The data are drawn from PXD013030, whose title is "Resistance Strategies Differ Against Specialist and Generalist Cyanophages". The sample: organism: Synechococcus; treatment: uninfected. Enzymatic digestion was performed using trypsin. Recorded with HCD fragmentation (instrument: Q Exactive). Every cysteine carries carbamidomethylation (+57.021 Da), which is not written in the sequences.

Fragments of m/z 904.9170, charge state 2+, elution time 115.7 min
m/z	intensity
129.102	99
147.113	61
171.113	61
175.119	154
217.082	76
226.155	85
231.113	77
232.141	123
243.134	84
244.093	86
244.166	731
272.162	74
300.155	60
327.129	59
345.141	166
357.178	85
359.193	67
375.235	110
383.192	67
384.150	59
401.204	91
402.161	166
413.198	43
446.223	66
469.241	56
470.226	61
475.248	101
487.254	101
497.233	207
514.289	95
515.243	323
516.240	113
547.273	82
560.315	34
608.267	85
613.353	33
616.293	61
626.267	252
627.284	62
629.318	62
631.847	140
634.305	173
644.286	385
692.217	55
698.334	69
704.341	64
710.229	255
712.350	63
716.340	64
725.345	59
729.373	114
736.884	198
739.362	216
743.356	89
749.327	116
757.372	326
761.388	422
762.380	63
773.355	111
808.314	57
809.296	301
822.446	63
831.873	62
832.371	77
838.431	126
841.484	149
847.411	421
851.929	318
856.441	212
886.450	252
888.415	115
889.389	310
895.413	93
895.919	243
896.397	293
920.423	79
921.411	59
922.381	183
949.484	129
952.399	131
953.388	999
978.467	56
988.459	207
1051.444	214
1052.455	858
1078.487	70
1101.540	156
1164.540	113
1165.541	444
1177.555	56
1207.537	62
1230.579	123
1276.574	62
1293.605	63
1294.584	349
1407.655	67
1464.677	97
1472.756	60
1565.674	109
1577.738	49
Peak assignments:
147.113	y1+
244.166	y2+
359.193	y3+
446.223	y4+
547.273	y5+
634.305	y6+
749.327	y7+
953.388	y9+
1052.455	y10+
1165.541	y11+
1294.584	y12+
1407.655	y13+
704.341	y13++
1464.677	y14+
244.093	b3+
345.141	b4+
402.161	b5+
515.243	b6+
644.286	b7+
757.372	b8+
856.441	b9+
1565.674	b16+
129.102	y1-H2O+
226.155	y2-H2O+
616.293	y6-H2O+
889.389	y9-CH4SO+
988.459	y10-CH4SO+
1101.540	y11-CH4SO+
1230.579	y12-CH4SO+
1276.574	y12-H2O+
831.873	y16-H2O++
832.371	y16-NH3++
327.129	b4-H2O+
384.150	b5-H2O+
497.233	b6-H2O+
739.362	b8-H2O+
838.431	b9-H2O+
487.254	a6+
729.373	a8+
895.919	precursor-H2O++
896.397	precursor-NH3++
171.113	int(GL)
217.082	int(DT)
243.134	int(LE)
272.162	int(TGL)
300.155	int(GLE)
401.204	int(TGLE)
Suggested sequence: GADTGLEIVGM[+15.9949]N[+0.9840]STSDPK 99%
Elemental formula: C73H121N19O32S; Monoisotopic mass: 1807.8146 Da; Precursor error: +2.7 ppm; Cleavages seen: 14 of 17; Measured neutral mass: 1807.819 Da; Residues whose order the peaks leave open: G1-D3, G10-M11